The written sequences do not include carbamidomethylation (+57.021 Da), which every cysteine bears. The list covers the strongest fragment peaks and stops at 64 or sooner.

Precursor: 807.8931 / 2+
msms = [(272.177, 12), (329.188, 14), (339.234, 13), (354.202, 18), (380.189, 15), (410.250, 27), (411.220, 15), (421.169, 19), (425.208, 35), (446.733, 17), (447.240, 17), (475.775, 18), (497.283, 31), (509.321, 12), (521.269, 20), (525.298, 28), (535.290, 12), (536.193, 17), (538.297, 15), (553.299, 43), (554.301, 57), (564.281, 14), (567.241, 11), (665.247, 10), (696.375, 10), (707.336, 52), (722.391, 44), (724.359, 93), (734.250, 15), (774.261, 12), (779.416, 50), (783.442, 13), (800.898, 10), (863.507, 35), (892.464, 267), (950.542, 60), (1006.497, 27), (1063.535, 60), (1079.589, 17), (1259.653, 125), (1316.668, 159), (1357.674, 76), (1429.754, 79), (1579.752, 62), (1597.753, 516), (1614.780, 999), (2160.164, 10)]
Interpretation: QEYDEGGPSIVHRK - highly likely
Formula: C69H107N21O24 | Calculated mass: 1613.7798 Da | Precursor mass error: -5.0 ppm | Observed mass: 1613.772 Da | Residues the ladder does not order: Q1-E2, G6-K14
Marked peaks:
- 1614.780: p
- 1357.674: y12
- 950.542: y9
- 410.250: y7-NH3^2
- 421.169: b3
- 475.775: y9^2
- 536.193: b4
- 1079.589: y10
- 665.247: b5

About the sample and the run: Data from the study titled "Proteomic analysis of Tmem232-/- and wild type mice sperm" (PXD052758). The sample was sourced from Mus musculus. Sample details: material: sperm from caudal epididymis; time: 8 weeks old; multiplexed genotypes: Tmem232 knockout and wild type. The proteins underwent trypsin digestion. Mass spectrometer: timsTOF Pro. The peak lists were processed by MaxQuant, which moves fragments of known charge to their 1+ m/z.